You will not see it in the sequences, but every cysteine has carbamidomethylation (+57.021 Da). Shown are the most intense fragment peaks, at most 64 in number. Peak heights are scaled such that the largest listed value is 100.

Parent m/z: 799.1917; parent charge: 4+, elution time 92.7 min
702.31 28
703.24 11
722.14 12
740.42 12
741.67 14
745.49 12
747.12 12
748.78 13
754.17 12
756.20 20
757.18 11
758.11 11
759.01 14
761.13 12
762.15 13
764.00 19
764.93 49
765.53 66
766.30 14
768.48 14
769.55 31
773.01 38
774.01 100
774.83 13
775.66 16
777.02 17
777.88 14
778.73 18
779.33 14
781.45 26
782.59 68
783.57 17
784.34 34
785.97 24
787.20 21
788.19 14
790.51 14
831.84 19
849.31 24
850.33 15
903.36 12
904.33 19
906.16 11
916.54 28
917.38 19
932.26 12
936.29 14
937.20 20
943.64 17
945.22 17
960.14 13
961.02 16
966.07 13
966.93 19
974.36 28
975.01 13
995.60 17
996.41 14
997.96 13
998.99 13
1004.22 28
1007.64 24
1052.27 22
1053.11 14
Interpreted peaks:
| m/z | ion |
|---|---|
| 702.31 | y6 |
| 849.31 | y7 +F |
| 995.60 | b18^2 |
| 703.24 | y6 M+1 |
| 850.33 | y7 M+1 |
Leading candidate: ALLSPTFTSGRLKEMFPIINQFTDVLVR, 0.99
Mods: none | Elemental formula: C147H237N37O40S | Calculated mass: 3192.7369 Da | Precursor error: +0.2 ppm | Share of listed intensity explained: 7% | Bond coverage: 3 of 27 | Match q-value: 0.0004 | Precursor neutral mass: 3192.738 Da | Residues whose order the peaks leave open: A1-I18, I19-Q21, T23-R28

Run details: Sample conditions: material: liver. Proteins were subjected to digestion with trypsin. Fragmentation mode: CID. Expect fragment mass errors of up to 0.5 m/z.